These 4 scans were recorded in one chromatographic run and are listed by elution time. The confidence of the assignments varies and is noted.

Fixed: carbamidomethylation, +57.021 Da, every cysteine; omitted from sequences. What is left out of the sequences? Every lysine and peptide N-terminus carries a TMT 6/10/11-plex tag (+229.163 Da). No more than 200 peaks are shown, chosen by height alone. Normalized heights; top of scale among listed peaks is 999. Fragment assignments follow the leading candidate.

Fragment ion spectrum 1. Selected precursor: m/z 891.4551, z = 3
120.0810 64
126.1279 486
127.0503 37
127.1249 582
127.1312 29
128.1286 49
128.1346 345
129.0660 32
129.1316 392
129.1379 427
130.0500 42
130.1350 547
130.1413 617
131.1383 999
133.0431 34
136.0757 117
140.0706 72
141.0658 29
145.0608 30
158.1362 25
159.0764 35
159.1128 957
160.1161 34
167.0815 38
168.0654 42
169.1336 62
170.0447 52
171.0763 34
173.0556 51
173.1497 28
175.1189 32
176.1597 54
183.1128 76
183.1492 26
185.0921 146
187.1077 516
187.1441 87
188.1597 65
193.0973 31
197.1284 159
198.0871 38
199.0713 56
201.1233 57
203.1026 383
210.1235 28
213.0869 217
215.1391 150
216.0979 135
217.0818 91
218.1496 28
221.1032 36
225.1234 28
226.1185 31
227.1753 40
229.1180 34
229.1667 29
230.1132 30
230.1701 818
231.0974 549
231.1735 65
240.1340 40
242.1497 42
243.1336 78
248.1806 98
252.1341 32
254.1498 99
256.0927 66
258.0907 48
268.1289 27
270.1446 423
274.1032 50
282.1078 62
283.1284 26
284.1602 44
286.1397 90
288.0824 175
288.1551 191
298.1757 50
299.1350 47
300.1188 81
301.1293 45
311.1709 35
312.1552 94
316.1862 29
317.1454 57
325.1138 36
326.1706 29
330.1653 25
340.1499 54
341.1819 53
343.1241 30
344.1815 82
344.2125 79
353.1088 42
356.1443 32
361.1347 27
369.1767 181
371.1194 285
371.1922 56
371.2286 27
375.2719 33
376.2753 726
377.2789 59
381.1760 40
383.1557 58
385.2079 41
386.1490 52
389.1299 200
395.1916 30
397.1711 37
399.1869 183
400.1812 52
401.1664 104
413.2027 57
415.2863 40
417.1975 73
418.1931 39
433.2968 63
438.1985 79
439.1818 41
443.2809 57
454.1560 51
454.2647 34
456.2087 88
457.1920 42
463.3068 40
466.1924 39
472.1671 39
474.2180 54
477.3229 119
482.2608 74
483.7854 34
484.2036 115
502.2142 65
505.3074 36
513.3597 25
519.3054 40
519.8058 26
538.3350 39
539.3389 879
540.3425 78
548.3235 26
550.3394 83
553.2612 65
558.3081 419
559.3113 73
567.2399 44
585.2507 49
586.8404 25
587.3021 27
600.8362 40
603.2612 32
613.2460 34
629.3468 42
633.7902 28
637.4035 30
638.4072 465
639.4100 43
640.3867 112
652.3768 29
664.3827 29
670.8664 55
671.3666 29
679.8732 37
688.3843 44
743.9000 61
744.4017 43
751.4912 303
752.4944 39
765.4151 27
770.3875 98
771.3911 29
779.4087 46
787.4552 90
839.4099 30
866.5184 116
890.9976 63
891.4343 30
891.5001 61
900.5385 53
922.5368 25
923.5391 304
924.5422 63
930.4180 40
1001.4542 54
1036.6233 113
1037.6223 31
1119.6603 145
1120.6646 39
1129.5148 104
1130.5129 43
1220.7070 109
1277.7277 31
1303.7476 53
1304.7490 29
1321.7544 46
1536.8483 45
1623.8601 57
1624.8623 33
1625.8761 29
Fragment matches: 131.1383 reporter, 230.1701 whole tag, 376.2753 y1, 130.1413 reporter, 127.1249 reporter, 130.1350 reporter, 126.1279 reporter, 129.1379 reporter, 558.3081 b3, 129.1316 reporter, 128.1346 reporter, 477.3229 y2, 136.0757 immonium Y, 640.3867 y3, 1129.5148 b8, 770.3875 b5, 787.4552 y4, 344.2125 b1, 559.3113 b3 isotope, 231.1735 whole tag isotope, 120.0810 immonium F, 377.2789 y1 isotope, 443.2809 b2, 1001.4542 b7, 900.5385 y5, 128.1286 reporter, 1130.5129 b8 isotope, 415.2863 a2, 930.4180 b6, 133.0431 immonium C(cam), 127.1312 reporter, 771.3911 b5 isotope, 633.7902 b9++
Likeliest peptide: NVDPDCAQHYQDVLFYTK selected as M+1 - 90%
Molecular formula: C114[13C]8H181N27[15N]2O36S; Share of listed intensity explained: 36%; Cleavages seen: 13 of 17; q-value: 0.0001; Organism: Mus musculus

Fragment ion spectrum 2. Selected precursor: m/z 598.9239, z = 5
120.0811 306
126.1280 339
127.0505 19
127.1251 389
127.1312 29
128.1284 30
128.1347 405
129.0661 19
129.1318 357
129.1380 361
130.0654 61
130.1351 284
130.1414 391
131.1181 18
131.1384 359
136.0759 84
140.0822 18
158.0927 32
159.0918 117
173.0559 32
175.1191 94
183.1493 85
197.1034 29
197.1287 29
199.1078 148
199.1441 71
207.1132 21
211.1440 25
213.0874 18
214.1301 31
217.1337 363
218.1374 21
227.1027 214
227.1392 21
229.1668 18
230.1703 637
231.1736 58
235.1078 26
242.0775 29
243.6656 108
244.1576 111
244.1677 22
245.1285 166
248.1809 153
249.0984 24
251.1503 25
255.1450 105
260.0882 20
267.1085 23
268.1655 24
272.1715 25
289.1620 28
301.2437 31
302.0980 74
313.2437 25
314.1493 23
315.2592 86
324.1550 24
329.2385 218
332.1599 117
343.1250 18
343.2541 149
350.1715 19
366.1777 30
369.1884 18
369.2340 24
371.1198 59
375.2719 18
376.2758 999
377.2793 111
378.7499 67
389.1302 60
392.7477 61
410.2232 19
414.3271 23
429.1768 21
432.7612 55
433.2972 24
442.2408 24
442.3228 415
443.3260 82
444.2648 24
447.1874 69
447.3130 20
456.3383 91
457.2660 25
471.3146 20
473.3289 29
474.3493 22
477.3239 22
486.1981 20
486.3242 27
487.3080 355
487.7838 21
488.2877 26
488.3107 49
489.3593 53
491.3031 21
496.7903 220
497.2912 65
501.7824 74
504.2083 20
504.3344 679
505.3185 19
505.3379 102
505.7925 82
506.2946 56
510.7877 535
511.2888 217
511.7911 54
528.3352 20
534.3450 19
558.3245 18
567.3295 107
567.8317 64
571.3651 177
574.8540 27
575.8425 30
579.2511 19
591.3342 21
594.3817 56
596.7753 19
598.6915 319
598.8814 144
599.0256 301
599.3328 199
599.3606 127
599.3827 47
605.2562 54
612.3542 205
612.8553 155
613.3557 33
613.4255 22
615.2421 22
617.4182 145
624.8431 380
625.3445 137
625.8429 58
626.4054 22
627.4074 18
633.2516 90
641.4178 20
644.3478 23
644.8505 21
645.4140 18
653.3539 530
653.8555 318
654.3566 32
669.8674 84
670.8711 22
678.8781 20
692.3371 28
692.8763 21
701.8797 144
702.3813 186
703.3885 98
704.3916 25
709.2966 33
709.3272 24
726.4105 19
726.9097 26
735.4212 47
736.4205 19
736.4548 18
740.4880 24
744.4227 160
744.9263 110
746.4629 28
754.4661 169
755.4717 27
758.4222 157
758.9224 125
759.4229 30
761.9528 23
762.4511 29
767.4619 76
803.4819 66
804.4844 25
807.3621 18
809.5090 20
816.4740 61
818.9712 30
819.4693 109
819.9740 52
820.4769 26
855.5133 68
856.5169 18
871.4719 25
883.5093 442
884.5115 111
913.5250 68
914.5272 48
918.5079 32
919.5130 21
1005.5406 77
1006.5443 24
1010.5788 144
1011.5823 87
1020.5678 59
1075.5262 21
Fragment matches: 376.2758 y1, 504.3344 y2, 230.1703 whole tag, 510.7877 b7++, 653.3539 b10++, 883.5093 b6, 442.3228 b2, 128.1347 reporter, 130.1414 reporter, 127.1251 reporter, 624.8431 b9++, 217.1337 internal PF-CO, 129.1380 reporter, 131.1384 reporter, 129.1318 reporter, 487.3080 y2-NH3, 126.1280 reporter, 653.8555 b10++ isotope, 120.0811 immonium F, 130.1351 reporter, 329.2385 b1, 511.2888 b7++ isotope, 227.1027 internal PE, 702.3813 b11++ isotope, 754.4661 b5, 245.1285 internal PF, 758.4222 b12++, 199.1078 internal PE-CO, 617.4182 y3, 701.8797 b11++, 625.3445 b9++ isotope, 758.9224 b12++ isotope, 332.1599 internal PFS, 884.5115 b6 isotope, 244.1576 y2-NH3++, 377.2793 y1 isotope, 567.3295 b8++, 505.3379 y2 isotope, 633.2516 internal PFSN[+0.9840]GE, 183.1493 internal IP-CO, 443.3260 b2 isotope, 1005.5406 y7, 501.7824 b7-H2O++, 302.0980 internal N[+0.9840]GE, 447.1874 internal PFSN[+0.9840], 855.5133 a6, 803.4819 y5, 567.8317 b8++ isotope, 389.1302 internal SN[+0.9840]GE, 1020.5678 b7, 231.1736 whole tag isotope, 625.8429 b9++ 2nd isotope, 511.7911 b7++ 2nd isotope, 488.3107 y2-NH3 isotope, 654.3566 b10++ 2nd isotope, 918.5079 y6, 173.0559 internal DG, 301.2437 a1, 759.4229 b12++ 2nd isotope, 366.1777 internal HLD, 128.1284 reporter, 242.0775 internal SN[+0.9840]G-H2O, 127.1312 reporter, 692.3371 internal PSQEHL, 746.4629 y4, 486.3242 y2-H2O, 755.4717 b5 isotope, 235.1078 internal FS, 871.4719 b14++, 211.1440 internal IP, 804.4844 y5 isotope, 251.1503 internal HL, 249.0984 internal EH-H2O, 1006.5443 y7 isotope, 324.1550 internal PEP, 268.1655 internal GPL, 414.3271 a2, 644.3478 b10-H2O++, 267.1085 internal EH, 314.1493 internal PFS-H2O, 626.4054 b4, 644.8505 b10-H2O++ isotope, 218.1374 internal PF-CO isotope, 692.8763 b11-H2O++, 207.1132 internal FS-CO, 919.5130 y6 isotope, 260.0882 internal SN[+0.9840]G, 504.2083 internal PFSN[+0.9840]G, 579.2511 internal PSQEH, 736.4548 b5-H2O, 856.5169 a6 isotope, 627.4074 b4 isotope, 558.3245 b8-H2O++
Likeliest peptide: VIPSQEHLDGPLPEPFSN[+0.9840]GEIQK - 90%
Molecular formula: C129[13C]8H214N30[15N]2O42; Share of listed intensity explained: 69%; Cleavages seen: 19 of 22; Organism: Mus musculus

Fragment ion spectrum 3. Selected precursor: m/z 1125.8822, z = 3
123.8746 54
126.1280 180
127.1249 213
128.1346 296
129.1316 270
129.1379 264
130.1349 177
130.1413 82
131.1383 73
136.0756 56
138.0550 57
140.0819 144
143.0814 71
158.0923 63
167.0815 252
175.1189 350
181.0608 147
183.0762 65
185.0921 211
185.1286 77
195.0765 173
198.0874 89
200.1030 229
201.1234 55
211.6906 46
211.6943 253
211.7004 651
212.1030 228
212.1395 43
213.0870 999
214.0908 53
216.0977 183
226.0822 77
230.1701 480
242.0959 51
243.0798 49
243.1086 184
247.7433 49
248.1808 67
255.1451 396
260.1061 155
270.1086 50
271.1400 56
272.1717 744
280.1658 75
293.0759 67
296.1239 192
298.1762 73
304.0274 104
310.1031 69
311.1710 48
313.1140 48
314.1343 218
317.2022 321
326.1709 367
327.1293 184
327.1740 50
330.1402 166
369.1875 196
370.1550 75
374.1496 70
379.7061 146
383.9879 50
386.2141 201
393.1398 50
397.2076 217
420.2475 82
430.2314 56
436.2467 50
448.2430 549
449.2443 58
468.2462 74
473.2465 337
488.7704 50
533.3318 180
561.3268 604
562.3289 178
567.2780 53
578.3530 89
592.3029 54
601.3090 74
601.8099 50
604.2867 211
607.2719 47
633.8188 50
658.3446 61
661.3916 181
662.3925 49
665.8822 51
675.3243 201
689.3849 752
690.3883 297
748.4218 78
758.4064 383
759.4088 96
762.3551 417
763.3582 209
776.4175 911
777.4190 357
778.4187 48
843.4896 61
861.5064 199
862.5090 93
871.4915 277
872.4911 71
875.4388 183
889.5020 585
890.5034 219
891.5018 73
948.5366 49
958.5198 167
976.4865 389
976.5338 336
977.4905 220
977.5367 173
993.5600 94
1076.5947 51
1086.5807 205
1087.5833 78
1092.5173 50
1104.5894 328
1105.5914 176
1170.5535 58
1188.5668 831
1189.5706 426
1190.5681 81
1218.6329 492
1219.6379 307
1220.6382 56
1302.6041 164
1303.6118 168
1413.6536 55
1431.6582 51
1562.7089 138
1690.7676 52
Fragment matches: 213.0870 internal PD, 776.4175 b5, 1188.5668 y11, 689.3849 b4, 272.1717 y2, 561.3268 b3, 889.5020 b6, 448.2430 b2, 1218.6329 b9, 230.1701 whole tag, 1189.5706 y11 isotope, 762.3551 y7, 255.1451 y2-NH3, 976.4865 y9, 758.4064 b5-H2O, 326.1709 internal PDL, 777.4190 b5 isotope, 175.1189 y1, 473.2465 y4, 976.5338 b7, 1104.5894 b8, 317.2022 b1, 1219.6379 b9 isotope, 690.3883 b4 isotope, 128.1346 reporter, 871.4915 b6-H2O, 129.1316 reporter, 129.1379 reporter, 200.1030 internal AQ, 212.1030 internal NP, 977.4905 y9 isotope, 890.5034 b6 isotope, 314.1343 internal PDT, 397.2076 internal PDLA, 127.1249 reporter, 604.2867 y5, 185.0921 internal PD-CO, 763.3582 y7 isotope, 1086.5807 b8-H2O, 386.2141 y3, 675.3243 y6, 861.5064 a6, 369.1875 y3-NH3, 296.1239 internal PDT-H2O, 243.1086 internal QN, 327.1293 internal NPD, 216.0977 internal QS, 875.4388 y8, 661.3916 a4, 126.1280 reporter, 533.3318 a3, 562.3289 b3 isotope, 130.1349 reporter, 1105.5914 b8 isotope, 977.5367 b7 isotope, 958.5198 b7-H2O, 330.1402 internal SQN, 260.1061 internal QM, 759.4088 b5-H2O isotope, 862.5090 a6 isotope, 198.0874 internal QS-H2O, 420.2475 a2, 130.1413 reporter, 1190.5681 y11 2nd isotope, 1087.5833 b8-H2O isotope, 748.4218 a5, 185.1286 internal LA, 468.2462 internal PDLAA, 131.1383 reporter, 891.5018 b6 2nd isotope, 872.4911 b6-H2O isotope, 143.0814 internal AA, 158.0923 y1-NH3, 1170.5535 y11-H2O, 449.2443 b2 isotope, 1220.6382 b9 2nd isotope, 271.1400 internal AAQ, 430.2314 b2-H2O, 201.1234 internal SL, 1413.6536 y13-H2O, 214.0908 internal PD isotope, 1076.5947 a8, 1431.6582 y13, 327.1740 internal PDL isotope, 948.5366 a7, 662.3925 a4 isotope, 778.4187 b5 2nd isotope
Likeliest peptide: SMLQSLSQNPDLAAQMQN[+0.9840]PDTLSAMSNPR - 50%; or SMLQSLSQNPDLAAQMQNPDTLSAMSNPR selected as M+1 - 35%; or SMLQSLSQNPDLAAQMQ[+0.9840]NPDTLSAMSNPR - 10%
Organism: Mus musculus

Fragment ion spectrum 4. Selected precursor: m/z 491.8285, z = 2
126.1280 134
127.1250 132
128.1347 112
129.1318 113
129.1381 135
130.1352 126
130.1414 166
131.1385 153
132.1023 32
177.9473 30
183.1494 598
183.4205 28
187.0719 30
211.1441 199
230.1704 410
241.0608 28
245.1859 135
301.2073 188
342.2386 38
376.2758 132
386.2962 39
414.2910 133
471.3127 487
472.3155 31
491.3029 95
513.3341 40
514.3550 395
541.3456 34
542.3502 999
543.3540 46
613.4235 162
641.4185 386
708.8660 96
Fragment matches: 542.3502 b4, 183.1494 internal PL-CO, 471.3127 b3, 230.1704 whole tag, 514.3550 a4, 641.4185 b5, 211.1441 internal PL, 301.2073 b1, 130.1414 reporter, 613.4235 a5, 131.1385 reporter, 129.1381 reporter, 245.1859 y2, 126.1280 reporter, 414.2910 b2, 127.1250 reporter, 130.1352 reporter, 129.1318 reporter, 128.1347 reporter, 543.3540 b4 isotope, 386.2962 a2, 342.2386 y3, 132.1023 y1, 472.3155 b3 isotope
Likeliest peptide: AIGAVPLI - 99%
Molecular formula: C44[13C]4H84N9[15N]O11; Share of listed intensity explained: 91%; Cleavages seen: 7 of 7; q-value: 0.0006; Peptide ends: one end was not made by the enzyme

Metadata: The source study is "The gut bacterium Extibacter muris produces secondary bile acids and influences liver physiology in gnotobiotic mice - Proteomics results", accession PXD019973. Sample species: Mus musculus. Sample conditions: material: liver. The peptides come from proteins digested with trypsin. Acquisition instrument: Q Exactive HF.